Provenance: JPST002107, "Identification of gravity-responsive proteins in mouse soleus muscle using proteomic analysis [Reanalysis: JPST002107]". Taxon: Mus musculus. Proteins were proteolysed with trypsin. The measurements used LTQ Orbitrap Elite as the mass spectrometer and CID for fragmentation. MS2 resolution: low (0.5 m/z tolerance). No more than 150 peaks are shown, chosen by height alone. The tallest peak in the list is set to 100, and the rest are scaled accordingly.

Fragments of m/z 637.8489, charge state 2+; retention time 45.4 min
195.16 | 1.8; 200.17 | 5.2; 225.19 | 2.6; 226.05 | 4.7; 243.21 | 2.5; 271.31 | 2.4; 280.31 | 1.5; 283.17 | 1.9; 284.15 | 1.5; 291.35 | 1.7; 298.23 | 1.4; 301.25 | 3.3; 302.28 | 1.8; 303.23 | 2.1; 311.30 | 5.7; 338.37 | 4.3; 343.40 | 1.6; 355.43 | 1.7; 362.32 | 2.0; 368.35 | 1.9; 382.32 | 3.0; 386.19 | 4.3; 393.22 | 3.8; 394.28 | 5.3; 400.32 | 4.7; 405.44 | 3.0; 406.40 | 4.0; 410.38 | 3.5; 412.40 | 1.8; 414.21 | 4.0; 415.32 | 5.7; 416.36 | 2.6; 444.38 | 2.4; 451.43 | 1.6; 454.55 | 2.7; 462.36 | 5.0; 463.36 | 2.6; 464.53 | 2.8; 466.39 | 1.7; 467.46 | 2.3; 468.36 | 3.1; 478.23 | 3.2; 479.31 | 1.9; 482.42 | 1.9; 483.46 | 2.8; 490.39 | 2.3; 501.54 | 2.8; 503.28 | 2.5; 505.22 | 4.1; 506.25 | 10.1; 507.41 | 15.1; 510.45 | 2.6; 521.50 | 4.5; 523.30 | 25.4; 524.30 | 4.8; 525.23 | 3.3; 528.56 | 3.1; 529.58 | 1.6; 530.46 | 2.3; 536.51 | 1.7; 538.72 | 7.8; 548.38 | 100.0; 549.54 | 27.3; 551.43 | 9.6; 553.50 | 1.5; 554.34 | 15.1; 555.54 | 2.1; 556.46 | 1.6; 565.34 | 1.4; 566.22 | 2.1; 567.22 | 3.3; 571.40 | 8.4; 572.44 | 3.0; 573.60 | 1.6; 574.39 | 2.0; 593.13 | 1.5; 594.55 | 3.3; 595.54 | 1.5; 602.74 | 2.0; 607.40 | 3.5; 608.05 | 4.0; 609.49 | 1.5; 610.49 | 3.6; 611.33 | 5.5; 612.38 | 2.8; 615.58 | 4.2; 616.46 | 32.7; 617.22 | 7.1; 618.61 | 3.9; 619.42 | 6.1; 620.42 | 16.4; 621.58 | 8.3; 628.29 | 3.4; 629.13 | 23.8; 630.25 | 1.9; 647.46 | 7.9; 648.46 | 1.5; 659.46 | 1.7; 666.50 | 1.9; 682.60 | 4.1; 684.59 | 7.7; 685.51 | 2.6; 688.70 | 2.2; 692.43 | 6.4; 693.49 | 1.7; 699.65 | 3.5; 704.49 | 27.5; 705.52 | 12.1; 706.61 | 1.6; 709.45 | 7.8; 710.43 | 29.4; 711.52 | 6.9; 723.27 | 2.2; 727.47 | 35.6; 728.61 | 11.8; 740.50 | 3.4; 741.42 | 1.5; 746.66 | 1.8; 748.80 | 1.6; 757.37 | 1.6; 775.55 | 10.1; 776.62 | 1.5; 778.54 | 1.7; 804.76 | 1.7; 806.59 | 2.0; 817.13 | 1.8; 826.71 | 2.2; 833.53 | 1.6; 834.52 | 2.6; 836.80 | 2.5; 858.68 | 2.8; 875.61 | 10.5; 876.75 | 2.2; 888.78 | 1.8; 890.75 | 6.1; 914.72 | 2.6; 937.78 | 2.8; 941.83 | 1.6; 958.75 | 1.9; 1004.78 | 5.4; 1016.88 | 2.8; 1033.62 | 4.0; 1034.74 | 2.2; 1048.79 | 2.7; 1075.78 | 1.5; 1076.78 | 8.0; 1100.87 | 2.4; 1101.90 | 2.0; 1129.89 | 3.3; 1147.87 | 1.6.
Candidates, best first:
* AGAAEK(+43.01)GVPLYR: probable, 90%
Modified residues: carbamylation on K6 | Intensity explained: 44% | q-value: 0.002 | Source protein: Beta-enolase (Eno3, P21550) | Observed mass: 1273.683 Da | Order not fixed by the main ion series: A1-A3, P9-L10, Y11-R12
Marked peaks: 338.37 y_2, 548.38 y_4, 647.46 y_5, 704.49 y_6, 875.61 y_7, 200.17 b_3, 271.31 b_4, 400.32 b_5, 571.40 b_6, 628.29 b_7, 727.47 b_8, 382.32 b_5-H2O, 554.34 b_6-NH3, 611.33 b_7-NH3, 709.45 b_8-H2O, 710.43 b_8-NH3, 243.21 a_4, 629.13 p-H2O^2+, 549.54 y_4 iso1, 572.44 b_6 iso1, 612.38 b_7-NH3 iso1, 648.46 y_5 iso1, 705.52 y_6 iso1, 711.52 b_8-NH3 iso1, 728.61 b_8 iso1, 876.75 y_7 iso1